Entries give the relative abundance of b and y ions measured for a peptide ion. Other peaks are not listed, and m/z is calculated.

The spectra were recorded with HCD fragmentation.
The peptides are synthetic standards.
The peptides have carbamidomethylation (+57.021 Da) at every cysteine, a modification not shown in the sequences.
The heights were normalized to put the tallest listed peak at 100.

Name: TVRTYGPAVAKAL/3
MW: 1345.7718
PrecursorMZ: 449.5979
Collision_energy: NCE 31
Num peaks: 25
132.102 13 y1
201.123 4 b2
203.139 6 y2
251.173 4 y5^2
331.234 17 y3
335.218 35 y7^2
339.682 4 b6^2
357.224 3 b3
388.208 8 b7^2
402.271 30 y4
423.727 4 b8^2
458.272 6 b4
501.340 23 y5
508.780 3 b10^2
572.377 24 y6
572.827 3 b11^2
573.835 10 y11^2
608.346 2 b12^2
621.336 10 b5
623.369 2 y12^2
669.429 4 y7
678.357 100 b6
846.447 16 b8
945.515 1 b9
1016.552 1 b10

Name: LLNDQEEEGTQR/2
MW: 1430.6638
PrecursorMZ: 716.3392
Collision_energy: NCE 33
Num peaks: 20
175.119 25 y1
227.175 51 b2
303.178 15 y2
341.218 12 b3
404.225 10 y3
456.245 13 b4
461.247 74 y4
488.720 2 y8^2
546.234 1 y9^2
584.304 2 b5
590.289 58 y5
603.255 2 y10^2
659.797 2 y11^2
713.346 1 b6
719.332 79 y6
848.374 82 y7
976.433 54 y8
1091.460 57 y9
1205.503 100 y10
1318.587 8 y11

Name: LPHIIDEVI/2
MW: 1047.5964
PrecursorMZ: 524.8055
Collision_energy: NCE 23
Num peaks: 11
132.102 60 y1
231.170 9 y2
348.203 2 b3
409.724 11 b7^2
459.258 15 b8^2
461.287 4 b4
574.371 5 b5
689.398 4 b6
818.441 70 b7
917.509 100 b8
935.520 1 y8

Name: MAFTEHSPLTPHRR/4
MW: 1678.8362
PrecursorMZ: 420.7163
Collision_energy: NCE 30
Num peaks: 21
175.119 36 y1
203.085 15 b2
283.169 15 y4^2
292.844 5 y7^3
333.693 8 y5^2
350.153 4 b3
367.541 32 y9^3
390.235 8 y6^2
410.555 4 y10^3
438.762 79 y7^2
444.237 31 y11^3
482.278 86 y8^2
493.260 42 y12^3
516.939 29 y13^3
550.807 85 y9^2
558.263 5 b10^2
565.332 10 y4
615.329 53 y10^2
665.852 100 y11^2
739.387 7 y12^2
876.516 3 y7

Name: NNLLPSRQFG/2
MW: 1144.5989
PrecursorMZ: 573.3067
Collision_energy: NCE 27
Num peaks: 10
223.108 1 y2
229.093 38 b2
342.177 58 b3
346.180 4 y6^2
455.261 9 b4
594.299 1 y5
691.352 100 y6
804.436 27 y7
917.520 10 y8
923.506 2 b8

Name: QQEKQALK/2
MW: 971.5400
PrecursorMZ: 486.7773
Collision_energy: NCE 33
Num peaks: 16
147.113 100 y1
257.124 8 b2
260.197 31 y2
294.197 2 y5^2
331.234 28 y3
357.182 1 b6^2
386.167 5 b3
422.748 3 y7^2
459.293 23 y4
514.262 9 b4
587.388 27 y5
642.321 2 b5
713.358 5 b6
716.430 44 y6
826.442 10 b7
844.489 7 y7

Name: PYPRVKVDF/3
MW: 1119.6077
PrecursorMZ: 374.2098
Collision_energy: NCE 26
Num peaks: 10
166.086 47 y1
257.642 3 b4^2
261.123 19 b2
281.113 14 y2
371.224 4 b6^2
420.758 9 b7^2
430.753 100 y7^2
478.272 19 b8^2
512.285 84 y8^2
741.441 6 b6

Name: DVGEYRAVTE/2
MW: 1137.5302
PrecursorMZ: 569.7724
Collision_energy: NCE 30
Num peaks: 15
148.060 36 y1
215.103 29 b2
249.108 39 y2
272.124 12 b3
396.188 2 b7^2
401.167 3 b4
496.246 2 b9^2
575.315 5 y5
720.331 4 b6
738.378 27 y6
791.368 8 b7
867.421 9 y7
890.437 25 b8
924.442 100 y8
991.484 7 b9

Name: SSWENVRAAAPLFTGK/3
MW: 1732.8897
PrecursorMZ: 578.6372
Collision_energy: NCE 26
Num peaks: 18
147.113 2 y1
175.071 15 b2
204.134 3 y2
305.182 4 y3
331.697 8 y6^2
452.250 2 y4
465.725 1 b8^2
516.303 7 y10^2
565.334 1 y5
565.838 5 y11^2
622.859 23 y12^2
662.387 14 y6
687.380 56 y13^2
733.424 4 y7
780.420 100 y14^2
823.936 11 y15^2
875.499 1 y9
1072.517 1 b10

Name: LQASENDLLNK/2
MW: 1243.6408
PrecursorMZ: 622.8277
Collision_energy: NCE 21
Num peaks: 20
147.113 3 y1
242.150 70 b2
261.156 8 y2
313.187 17 b3
374.240 5 y3
400.219 3 b4
487.324 3 y4
502.256 1 y9^2
529.262 2 b5
566.286 15 y10^2
602.351 2 y5
716.394 6 y6
758.332 1 b7
845.436 6 y7
871.416 2 b8
932.468 27 y8
984.500 3 b9
1003.505 100 y9
1098.543 2 b10
1131.564 1 y10

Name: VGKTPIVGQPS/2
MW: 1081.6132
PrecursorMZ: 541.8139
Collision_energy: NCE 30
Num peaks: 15
106.050 6 y1
157.097 2 b2
203.103 100 y2
285.192 2 b3
348.226 1 b7^2
386.240 6 b4
388.183 1 y4
440.766 2 b9^2
487.251 1 y5
596.377 7 b6
695.445 11 b7
697.388 2 y7
752.466 3 b8
880.525 26 b9
983.552 2 y10

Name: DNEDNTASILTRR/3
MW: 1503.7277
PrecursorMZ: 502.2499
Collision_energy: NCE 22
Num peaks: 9
230.077 26 b2
359.120 7 b3
373.238 9 y6^2
408.756 16 y7^2
459.280 18 y8^2
516.301 46 y9^2
573.815 72 y10^2
638.336 100 y11^2
695.358 3 y12^2

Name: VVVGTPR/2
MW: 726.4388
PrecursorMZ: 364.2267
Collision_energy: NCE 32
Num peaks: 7
175.119 4 y1
199.144 22 b2
272.172 6 y2
373.219 2 y3
430.241 30 y4
529.309 100 y5
628.378 13 y6